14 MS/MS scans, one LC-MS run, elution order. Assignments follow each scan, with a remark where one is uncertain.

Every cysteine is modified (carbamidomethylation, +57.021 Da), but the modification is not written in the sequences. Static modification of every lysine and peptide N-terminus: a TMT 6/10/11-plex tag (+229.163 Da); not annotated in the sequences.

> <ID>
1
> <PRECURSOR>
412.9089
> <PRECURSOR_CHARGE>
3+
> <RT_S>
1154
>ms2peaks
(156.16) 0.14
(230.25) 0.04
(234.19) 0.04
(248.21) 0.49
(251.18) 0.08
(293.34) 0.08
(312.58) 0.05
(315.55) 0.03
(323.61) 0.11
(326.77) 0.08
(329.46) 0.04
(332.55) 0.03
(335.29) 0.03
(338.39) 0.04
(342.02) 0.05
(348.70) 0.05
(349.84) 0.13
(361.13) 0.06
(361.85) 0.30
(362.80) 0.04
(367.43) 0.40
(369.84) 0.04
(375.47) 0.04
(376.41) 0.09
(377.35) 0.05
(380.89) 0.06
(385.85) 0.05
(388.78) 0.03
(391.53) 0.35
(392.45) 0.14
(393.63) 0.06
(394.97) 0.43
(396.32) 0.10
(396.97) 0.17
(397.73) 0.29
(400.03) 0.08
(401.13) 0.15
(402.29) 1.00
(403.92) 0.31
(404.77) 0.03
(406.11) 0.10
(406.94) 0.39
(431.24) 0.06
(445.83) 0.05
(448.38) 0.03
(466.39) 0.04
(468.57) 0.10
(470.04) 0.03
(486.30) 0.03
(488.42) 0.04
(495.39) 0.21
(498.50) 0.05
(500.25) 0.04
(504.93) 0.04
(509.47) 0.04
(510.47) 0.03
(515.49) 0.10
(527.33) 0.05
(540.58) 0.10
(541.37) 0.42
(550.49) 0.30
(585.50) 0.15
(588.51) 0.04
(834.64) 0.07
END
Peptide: no peptide assigned
Precursor neutral mass: 1235.705 Da

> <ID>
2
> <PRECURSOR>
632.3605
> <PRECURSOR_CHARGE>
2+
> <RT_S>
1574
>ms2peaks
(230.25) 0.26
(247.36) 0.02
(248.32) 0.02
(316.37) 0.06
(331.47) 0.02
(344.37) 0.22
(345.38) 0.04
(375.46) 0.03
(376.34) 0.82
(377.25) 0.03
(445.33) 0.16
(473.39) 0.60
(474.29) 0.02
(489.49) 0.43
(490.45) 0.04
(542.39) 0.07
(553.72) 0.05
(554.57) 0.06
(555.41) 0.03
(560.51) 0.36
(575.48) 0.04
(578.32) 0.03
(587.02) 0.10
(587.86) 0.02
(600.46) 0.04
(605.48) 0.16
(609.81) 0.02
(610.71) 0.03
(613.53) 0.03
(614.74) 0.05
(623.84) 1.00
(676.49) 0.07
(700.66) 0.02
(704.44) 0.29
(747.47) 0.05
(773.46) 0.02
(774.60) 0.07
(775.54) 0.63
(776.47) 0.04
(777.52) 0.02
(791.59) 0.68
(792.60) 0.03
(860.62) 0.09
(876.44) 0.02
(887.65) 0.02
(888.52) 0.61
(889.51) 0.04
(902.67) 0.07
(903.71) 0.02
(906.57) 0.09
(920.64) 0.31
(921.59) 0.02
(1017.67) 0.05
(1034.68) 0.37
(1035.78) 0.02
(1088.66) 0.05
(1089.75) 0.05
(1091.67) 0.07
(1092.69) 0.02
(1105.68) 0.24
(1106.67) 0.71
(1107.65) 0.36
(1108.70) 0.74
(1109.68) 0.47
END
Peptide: NECAAIK, probability 90%
Error: +0.5 ppm
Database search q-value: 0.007
Protein's organism: Mus musculus
Precursor neutral mass: 1262.706 Da
Peak identities: y1 376.34, y2 489.49, y3 560.51, y5 791.59, y6 920.64, b1 344.37, b2 473.39, b4 704.44, b5 775.54, b6 888.52, y4-18 613.53, y5-17 774.60, y6-18 902.67, a2 445.33, a3 605.48, a4 676.49, a5 747.47, a6 860.62, p-18(2+) 623.84, y1 13C 377.25, b2 13C 474.29, y2 13C 490.45, b5 13C 776.47, y5 13C 792.60, b6 13C 889.51, y6-18 13C 903.71, y6 13C 921.59

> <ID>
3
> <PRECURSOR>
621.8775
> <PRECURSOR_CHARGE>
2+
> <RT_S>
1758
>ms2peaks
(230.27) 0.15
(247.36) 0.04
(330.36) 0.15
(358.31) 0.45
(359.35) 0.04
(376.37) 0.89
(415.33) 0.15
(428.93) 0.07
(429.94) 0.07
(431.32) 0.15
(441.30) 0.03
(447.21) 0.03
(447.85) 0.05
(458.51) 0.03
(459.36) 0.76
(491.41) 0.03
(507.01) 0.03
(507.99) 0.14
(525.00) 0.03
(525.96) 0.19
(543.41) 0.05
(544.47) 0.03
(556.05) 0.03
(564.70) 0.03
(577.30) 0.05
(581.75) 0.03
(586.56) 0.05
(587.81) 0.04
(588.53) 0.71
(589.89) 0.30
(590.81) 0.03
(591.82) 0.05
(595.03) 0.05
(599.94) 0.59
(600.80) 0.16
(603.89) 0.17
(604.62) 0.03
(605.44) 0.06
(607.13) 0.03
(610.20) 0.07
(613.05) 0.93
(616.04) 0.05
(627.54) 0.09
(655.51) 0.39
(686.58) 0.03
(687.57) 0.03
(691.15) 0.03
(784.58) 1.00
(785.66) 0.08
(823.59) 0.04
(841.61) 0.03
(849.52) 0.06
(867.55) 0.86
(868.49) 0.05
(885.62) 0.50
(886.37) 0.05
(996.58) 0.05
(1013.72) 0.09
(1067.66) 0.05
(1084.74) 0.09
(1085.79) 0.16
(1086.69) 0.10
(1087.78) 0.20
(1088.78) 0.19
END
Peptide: QTPVPDK, probability 90%
Error: +1.5 ppm
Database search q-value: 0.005
Protein's organism: Mus musculus
Precursor neutral mass: 1241.740 Da
Peak identities: y1 376.37, y2 491.41, y3 588.53, y5 784.58, y6 885.62, b1 358.31, b2 459.36, b4 655.51, b6 867.55, b2-18 441.30, b6-18 849.52, a1 330.36, a2 431.32, p-18(2+) 613.05, y5 13C 785.66

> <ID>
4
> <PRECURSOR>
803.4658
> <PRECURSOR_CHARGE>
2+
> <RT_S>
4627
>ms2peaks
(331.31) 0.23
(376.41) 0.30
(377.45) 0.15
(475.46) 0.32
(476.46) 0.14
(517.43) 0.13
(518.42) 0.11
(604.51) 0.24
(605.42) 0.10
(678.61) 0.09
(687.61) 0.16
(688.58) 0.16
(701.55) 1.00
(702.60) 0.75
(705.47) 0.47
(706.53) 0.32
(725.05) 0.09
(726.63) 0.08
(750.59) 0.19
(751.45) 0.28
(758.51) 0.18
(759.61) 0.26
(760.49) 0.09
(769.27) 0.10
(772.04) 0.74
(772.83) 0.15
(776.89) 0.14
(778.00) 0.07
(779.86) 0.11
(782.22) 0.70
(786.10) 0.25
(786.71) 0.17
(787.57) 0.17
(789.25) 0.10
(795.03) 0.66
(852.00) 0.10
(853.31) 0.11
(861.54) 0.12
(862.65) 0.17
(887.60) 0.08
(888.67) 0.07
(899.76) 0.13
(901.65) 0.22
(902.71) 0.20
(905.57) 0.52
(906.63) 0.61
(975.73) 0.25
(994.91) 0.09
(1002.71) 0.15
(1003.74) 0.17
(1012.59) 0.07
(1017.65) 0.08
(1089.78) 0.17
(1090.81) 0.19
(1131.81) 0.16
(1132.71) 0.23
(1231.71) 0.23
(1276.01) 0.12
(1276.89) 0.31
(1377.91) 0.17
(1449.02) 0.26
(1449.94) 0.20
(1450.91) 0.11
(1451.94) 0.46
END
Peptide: TWSTVTPEVK, probability 99%
Error: -0.6 ppm
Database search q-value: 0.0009
Protein's organism: Mus musculus
Precursor neutral mass: 1604.917 Da
Peak identities: y1 376.41, y2 475.46, y4 701.55, y6 901.65, y7 1002.71, y8 1089.78, b1 331.31, b2 517.43, b4 705.47, b6 905.57, b8 1131.81, b6-18 887.60, y3 or b3 604.51

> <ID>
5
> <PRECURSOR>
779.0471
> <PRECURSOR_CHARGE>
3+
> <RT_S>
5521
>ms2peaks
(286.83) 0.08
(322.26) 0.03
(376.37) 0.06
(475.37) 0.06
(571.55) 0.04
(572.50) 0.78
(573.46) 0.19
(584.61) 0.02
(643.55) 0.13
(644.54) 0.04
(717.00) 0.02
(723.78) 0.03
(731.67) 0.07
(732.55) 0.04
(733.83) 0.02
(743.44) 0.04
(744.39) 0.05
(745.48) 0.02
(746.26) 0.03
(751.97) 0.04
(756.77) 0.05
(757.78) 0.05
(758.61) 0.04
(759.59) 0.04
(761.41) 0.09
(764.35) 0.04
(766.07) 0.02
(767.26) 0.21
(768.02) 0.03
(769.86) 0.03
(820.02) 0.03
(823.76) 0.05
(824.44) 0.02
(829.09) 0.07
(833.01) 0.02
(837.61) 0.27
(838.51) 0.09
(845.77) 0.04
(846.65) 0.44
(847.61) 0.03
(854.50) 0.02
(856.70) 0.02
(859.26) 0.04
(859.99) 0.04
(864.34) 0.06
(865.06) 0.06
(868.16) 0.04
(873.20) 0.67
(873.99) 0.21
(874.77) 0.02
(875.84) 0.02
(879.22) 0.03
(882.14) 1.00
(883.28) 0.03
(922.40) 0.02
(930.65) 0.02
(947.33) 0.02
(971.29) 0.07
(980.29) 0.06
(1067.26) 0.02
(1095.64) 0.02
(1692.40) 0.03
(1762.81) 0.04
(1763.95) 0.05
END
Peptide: no peptide assigned
Precursor neutral mass: 2334.119 Da

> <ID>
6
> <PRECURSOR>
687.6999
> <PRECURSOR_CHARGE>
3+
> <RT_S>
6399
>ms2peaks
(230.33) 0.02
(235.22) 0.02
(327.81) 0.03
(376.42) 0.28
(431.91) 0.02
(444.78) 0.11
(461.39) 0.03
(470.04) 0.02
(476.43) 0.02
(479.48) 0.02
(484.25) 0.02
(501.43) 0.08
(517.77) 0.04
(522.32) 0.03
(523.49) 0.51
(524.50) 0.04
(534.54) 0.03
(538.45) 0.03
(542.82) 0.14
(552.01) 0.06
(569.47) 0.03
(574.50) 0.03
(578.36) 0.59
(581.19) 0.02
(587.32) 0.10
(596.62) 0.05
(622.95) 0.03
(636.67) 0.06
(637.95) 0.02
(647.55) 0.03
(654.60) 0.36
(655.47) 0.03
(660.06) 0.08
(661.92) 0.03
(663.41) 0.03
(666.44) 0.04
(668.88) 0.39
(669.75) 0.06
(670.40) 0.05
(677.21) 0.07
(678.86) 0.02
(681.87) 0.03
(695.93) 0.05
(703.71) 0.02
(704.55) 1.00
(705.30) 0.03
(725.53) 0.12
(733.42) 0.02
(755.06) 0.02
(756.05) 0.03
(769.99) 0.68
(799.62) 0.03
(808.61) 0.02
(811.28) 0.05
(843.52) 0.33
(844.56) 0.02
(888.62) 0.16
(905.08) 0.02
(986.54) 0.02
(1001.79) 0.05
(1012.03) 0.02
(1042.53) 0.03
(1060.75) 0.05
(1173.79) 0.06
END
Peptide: NSQSGNALTAYAMFK, probability 99%
Error: +0.6 ppm
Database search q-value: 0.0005
Protein's organism: Mus musculus
Precursor neutral mass: 2060.078 Da
Peak identities: y1 376.42, y2 523.49, y3 654.60, y3(2+) 327.81, y4 725.53, y7 1060.75, y9(2+) 622.95, b8 1001.79, b8(2+) 501.43, b9(2+) 552.01, b11(2+) 668.88, b12(2+) 704.55, b13(2+) 769.99, b14(2+) 843.52, b6-18 799.62, b9-18(2+) 542.82, b7(2+) or y5(2+) 444.78, b10(2+) or y8(2+) 587.32, y5 or b7 888.62, y2 13C 524.50, y3 13C 655.47

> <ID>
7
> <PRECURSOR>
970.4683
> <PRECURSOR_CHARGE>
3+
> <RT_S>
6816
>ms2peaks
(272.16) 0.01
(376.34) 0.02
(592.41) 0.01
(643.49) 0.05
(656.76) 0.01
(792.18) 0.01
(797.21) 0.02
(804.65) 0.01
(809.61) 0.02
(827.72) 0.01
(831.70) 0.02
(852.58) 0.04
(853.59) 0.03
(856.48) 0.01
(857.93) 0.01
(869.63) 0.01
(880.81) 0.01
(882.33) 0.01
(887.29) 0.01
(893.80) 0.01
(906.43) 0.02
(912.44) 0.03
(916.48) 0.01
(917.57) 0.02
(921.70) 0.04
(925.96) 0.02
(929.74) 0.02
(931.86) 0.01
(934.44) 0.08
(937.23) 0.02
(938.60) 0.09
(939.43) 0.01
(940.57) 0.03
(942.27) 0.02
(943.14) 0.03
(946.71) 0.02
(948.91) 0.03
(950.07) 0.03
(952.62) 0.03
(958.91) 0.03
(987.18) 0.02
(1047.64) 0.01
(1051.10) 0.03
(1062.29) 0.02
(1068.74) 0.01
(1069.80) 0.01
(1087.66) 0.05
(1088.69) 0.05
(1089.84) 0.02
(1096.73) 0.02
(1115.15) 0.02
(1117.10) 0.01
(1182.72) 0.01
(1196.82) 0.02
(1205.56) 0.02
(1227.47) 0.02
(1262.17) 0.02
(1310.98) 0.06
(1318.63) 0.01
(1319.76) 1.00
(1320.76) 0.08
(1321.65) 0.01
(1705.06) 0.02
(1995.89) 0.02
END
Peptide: QALTPEQVSFCTIHMQQYMDPR, probability 99%
Error: -1.5 ppm
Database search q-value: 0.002
Protein's organism: Mus musculus
Precursor neutral mass: 2908.383 Da
Peak identities: y9 1205.56, b4 643.49, b14(2+) 921.70, b16(2+) 1051.10, b17(2+) 1115.15, b18(2+) 1196.82, b20(2+) 1319.76, b6-17 852.58, b14-18(2+) 912.44

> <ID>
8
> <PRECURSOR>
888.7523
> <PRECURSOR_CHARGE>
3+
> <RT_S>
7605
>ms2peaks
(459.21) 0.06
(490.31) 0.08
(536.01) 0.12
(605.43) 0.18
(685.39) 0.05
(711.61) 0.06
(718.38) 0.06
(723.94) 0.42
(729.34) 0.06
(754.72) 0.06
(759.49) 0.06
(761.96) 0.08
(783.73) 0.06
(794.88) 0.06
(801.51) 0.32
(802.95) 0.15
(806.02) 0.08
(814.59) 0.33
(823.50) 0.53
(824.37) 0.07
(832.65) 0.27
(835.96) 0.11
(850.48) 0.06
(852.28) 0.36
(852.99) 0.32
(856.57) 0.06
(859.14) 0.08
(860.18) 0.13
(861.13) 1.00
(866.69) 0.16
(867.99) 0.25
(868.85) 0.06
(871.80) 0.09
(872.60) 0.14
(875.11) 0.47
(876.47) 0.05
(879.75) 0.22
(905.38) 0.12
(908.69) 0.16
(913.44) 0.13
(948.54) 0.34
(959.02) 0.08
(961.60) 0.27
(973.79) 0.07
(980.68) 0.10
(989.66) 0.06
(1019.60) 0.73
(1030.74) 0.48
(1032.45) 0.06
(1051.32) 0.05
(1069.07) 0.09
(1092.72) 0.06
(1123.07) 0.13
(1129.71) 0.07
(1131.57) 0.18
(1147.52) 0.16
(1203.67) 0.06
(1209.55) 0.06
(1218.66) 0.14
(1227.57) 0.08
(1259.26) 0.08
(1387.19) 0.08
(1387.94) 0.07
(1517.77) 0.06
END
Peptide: GSYTYFAPSNEAWENLDSDIR, probability 99%
Error: +0.3 ppm
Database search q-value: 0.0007
Protein's organism: Mus musculus
Precursor neutral mass: 2663.235 Da
Peak identities: y4 490.31, y5 605.43, y6 718.38, y7 832.65, y8 961.60, y9 1147.52, y10 1218.66, y14(2+) 823.50, y15(2+) 859.14, b5 801.51, b6 948.54, b7 1019.60, b9 1203.67, b11(2+) 723.94, b12 1517.77, b12(2+) 759.49, b13(2+) 852.28, b16(2+) 1030.74, b18(2+) 1131.57, y9-18 1129.71, y14-18(2+) or y7-18 814.59

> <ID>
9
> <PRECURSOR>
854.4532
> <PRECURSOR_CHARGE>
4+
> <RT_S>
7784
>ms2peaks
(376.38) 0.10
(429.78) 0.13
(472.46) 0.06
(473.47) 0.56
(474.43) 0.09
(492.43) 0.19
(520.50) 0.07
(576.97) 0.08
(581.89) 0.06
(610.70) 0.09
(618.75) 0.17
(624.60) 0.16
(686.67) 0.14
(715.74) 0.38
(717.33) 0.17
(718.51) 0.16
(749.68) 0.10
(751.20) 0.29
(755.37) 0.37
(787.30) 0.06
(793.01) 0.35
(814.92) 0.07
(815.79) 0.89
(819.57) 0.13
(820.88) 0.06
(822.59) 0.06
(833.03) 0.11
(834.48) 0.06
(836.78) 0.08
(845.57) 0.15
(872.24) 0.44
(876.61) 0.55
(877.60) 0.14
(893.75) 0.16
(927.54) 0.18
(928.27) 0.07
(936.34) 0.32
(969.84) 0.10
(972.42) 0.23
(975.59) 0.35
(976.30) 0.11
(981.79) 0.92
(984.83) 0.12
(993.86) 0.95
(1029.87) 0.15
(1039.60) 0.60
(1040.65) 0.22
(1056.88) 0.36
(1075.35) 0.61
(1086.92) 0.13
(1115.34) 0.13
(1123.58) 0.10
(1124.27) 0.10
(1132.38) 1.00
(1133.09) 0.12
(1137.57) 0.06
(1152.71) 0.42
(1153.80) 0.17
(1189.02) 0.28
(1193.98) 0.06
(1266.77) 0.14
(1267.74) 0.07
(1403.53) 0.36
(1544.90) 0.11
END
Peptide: unassigned
Precursor neutral mass: 3413.784 Da

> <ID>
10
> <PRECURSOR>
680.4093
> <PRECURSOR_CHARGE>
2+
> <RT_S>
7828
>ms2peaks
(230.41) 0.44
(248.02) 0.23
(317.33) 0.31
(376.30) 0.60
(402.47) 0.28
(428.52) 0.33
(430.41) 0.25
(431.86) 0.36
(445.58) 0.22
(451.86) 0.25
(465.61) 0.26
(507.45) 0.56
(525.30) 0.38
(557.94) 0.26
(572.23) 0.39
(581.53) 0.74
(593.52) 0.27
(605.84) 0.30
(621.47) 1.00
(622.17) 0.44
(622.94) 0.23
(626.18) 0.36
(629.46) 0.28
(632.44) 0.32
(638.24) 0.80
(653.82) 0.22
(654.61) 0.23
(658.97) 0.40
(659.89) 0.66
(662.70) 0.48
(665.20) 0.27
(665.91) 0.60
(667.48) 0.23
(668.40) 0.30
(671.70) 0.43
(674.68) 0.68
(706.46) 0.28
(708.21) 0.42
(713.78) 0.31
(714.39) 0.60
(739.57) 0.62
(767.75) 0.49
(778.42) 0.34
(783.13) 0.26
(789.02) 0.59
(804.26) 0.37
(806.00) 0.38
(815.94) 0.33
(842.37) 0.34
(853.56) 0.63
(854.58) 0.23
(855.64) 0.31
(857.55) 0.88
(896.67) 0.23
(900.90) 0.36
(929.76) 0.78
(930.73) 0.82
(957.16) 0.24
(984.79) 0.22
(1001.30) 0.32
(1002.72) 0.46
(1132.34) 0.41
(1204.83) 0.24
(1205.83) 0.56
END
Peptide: SIYLFMK, probability 99%
Error: +0.2 ppm
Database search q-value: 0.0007
Protein's organism: Mus musculus
Precursor neutral mass: 1358.804 Da
Peak identities: y1 376.30, y2 507.45, y3 654.61, y4 767.75, y5 930.73, b1 317.33, b2 430.41, b3 593.52, b4 706.46, b5 853.56, b6 984.79, a2 402.47, p-18(2+) 671.70, b5 13C 854.58

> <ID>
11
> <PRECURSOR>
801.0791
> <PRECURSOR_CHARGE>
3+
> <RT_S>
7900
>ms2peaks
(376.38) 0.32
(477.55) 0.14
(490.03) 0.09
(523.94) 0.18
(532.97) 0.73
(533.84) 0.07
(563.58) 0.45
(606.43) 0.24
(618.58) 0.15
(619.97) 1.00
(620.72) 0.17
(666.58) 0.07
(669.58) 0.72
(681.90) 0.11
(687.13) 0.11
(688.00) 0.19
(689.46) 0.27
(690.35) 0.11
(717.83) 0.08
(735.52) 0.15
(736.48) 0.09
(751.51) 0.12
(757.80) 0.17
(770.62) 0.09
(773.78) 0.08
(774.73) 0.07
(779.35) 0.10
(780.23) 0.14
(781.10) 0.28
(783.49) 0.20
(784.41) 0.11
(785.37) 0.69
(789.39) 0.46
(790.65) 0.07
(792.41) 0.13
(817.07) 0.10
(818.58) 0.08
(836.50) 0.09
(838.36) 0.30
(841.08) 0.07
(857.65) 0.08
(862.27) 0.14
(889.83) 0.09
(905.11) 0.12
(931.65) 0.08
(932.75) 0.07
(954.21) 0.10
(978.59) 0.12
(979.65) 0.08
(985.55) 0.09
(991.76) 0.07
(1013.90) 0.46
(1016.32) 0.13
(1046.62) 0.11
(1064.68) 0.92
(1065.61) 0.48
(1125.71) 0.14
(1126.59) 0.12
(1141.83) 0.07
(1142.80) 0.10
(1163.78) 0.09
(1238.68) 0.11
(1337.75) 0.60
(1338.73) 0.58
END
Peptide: LMM[+15.9949]NNEFIVPMTEETK, probability 55% / LM[+15.9949]MNNEFIVPMTEETK, probability 45%
Protein's organism: Mus musculus
Precursor neutral mass: 2400.215 Da
Peak identities, taking the likeliest candidate: y1 376.38, y2 477.55, y3 606.43, y5 836.50, y7 1064.68, y7(2+) 532.97, y8 1163.78, b6 978.59, b6(2+) 490.03, b7 1125.71, b7(2+) 563.58, b8 1238.68, b8(2+) 619.97, b9 1337.75, b9(2+) 669.58, b10(2+) 717.83, b11(2+) 783.49, b15(2+) 1013.90, y5-18 818.58, y7-18 1046.62, b14-18(2+) 954.21, y4 or b4 735.52, b6 13C 979.65, y7 13C 1065.61, b7 13C 1126.59, b9 13C 1338.73

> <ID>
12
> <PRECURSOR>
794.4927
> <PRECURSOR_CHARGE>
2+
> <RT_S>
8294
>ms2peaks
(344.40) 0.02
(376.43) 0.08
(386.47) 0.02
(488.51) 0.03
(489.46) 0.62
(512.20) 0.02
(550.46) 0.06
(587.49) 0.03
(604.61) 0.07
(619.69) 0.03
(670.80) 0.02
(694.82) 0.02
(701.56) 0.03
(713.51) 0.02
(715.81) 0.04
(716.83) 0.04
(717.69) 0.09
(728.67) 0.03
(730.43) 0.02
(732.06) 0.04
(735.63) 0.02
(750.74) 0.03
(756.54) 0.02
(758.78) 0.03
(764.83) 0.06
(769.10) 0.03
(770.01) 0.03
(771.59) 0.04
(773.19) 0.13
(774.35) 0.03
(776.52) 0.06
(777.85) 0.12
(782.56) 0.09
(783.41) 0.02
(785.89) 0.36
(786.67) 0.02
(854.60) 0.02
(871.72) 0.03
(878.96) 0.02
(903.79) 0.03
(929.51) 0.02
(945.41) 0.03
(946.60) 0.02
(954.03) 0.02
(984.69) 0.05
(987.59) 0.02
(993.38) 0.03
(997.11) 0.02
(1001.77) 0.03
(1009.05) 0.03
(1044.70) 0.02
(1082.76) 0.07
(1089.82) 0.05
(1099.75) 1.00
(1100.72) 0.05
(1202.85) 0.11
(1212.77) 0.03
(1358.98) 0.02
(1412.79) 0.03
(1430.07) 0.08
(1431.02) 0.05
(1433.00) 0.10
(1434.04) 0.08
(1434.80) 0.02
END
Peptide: RLWWLDLK, probability 99%
Error: +0.4 ppm
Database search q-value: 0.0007
Protein's organism: Mus musculus
Precursor neutral mass: 1586.971 Da
Peak identities: y1 376.43, y2 489.46, y3 604.61, y4 717.69, y5 903.79, y6 1089.82, y7 1202.85, b1 386.47, b4 871.72, b5 984.69, b6 1099.75, b7 1212.77, y3-17 587.49, b4-17 854.60, b6-17 1082.76, p-18(2+) 785.89, b6 13C 1100.72

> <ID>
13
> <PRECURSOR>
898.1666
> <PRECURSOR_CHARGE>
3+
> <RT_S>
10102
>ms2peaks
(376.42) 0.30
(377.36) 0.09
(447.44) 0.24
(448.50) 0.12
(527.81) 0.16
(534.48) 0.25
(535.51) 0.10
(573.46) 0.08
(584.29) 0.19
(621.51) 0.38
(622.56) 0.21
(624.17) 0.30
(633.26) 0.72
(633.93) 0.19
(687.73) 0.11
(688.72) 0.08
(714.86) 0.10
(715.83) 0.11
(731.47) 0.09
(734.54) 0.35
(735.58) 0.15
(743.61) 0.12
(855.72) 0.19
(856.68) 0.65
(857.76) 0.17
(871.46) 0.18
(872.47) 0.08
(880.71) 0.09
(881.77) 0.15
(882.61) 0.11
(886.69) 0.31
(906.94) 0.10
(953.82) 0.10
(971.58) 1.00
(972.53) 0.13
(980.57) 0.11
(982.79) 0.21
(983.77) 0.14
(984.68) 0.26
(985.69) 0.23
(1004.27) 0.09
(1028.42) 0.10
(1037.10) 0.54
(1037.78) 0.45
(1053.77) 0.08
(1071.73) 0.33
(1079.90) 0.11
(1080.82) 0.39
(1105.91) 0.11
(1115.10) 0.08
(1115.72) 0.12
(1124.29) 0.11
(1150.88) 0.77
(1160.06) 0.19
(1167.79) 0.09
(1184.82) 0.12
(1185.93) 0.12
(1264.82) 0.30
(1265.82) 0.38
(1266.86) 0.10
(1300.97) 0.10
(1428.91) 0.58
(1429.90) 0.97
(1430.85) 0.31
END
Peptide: LVETAIQSLDEPGGATFLSSAK, probability 99%
Error: +1.6 ppm
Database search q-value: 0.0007
Protein's organism: Mus musculus
Precursor neutral mass: 2691.478 Da
Peak identities: y1 376.42, y2 447.44, y3 534.48, y4 621.51, y5 734.54, y6 881.77, y7 982.79, y8 1053.77, y10 1167.79, y11 1264.82, y11(2+) 633.26, b5 743.61, b6 856.68, b7 984.68, b8 1071.73, b9 1184.82, b11 1428.91, b16(2+) 906.94, y11-18(2+) 624.17, y1 13C 377.36, y3 13C 535.51, y5 13C 735.58, b6 13C 857.76, y6 13C 882.61, y7 13C 983.77

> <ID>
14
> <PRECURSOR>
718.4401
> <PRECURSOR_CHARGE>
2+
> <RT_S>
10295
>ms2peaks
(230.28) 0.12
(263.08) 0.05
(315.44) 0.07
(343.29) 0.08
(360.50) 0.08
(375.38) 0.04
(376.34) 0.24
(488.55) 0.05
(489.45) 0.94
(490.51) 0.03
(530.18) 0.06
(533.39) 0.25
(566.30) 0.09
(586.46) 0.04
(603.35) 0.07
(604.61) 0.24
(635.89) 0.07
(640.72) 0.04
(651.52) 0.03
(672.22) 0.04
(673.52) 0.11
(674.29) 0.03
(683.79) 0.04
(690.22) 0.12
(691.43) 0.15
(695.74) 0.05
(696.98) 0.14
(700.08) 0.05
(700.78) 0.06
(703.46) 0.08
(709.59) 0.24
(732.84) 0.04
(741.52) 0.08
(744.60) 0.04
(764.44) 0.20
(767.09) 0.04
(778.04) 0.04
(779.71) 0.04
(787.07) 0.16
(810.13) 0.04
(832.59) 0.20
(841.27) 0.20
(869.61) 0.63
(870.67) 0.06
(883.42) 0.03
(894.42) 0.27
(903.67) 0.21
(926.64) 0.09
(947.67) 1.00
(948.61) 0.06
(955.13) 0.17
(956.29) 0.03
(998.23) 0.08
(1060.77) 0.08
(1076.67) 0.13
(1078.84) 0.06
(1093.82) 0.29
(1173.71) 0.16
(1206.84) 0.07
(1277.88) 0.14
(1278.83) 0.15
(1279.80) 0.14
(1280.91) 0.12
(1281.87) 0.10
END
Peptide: unassigned
Precursor neutral mass: 1434.866 Da

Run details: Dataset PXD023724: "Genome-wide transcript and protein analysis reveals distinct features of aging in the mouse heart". Organism(s): Mus musculus. Conditions of this sample: strain: Diversity Outbred; material: heart; mixed in run: 10 mice of ages 6, 12 and 18 months, both sexes. Proteins were proteolysed with trypsin. Measured on Orbitrap Fusion (CID). Fragments were measured at unit resolution, so match them within 0.5 m/z.